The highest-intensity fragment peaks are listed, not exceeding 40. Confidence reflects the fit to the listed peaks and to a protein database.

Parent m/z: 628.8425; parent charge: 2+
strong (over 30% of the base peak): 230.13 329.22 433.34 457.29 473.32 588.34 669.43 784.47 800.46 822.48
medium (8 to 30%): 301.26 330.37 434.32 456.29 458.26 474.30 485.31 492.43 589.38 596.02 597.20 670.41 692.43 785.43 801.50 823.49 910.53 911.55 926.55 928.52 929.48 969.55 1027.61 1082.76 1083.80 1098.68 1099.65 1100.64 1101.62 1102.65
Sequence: [TMT6plex]-VQPDDNALR (high, 99%)
Formula: C50[13C]4H90N15[15N]O18; Calculated monoisotopic mass: 1255.6724 Da; Bond coverage: 6 of 8; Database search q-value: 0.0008; Protein's organism: Pelagomonas calceolata; Neutral mass: 1255.670 Da; Order taken from the database: P3-D4, N6-A7
Explained peaks: 301.26: a1; 329.22: b1; 457.29: b2; 458.26: b2 iso1; 473.32: y4; 474.30: y4 iso1; 588.34: y5; 589.38: y5 iso1; 669.43: b4; 670.41: b4 iso1; 784.47: b5; 785.43: b5 iso1; 800.46: y7; 801.50: y7 iso1; 910.53: y8-H2O; 911.55: y8-NH3; 928.52: y8; 929.48: y8 iso1; 969.55: b7; 1082.76: b8; 1083.80: b8 iso1

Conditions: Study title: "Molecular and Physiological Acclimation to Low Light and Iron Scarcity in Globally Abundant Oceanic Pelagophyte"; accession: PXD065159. This one is from Pelagomonas calceolata. The sample: strain: CCMP1756; material: cells; medium: Aquil synthetic seawater; mixed conditions: iron replete, deplete and resupply at high and low light, day and night, plus pooled reference; fraction: 9. Protease for the digest: trypsin. Mass spectrometer LTQ Orbitrap Velos, fragmentation CID. Low-resolution MS/MS; allow 0.5 m/z on fragment masses.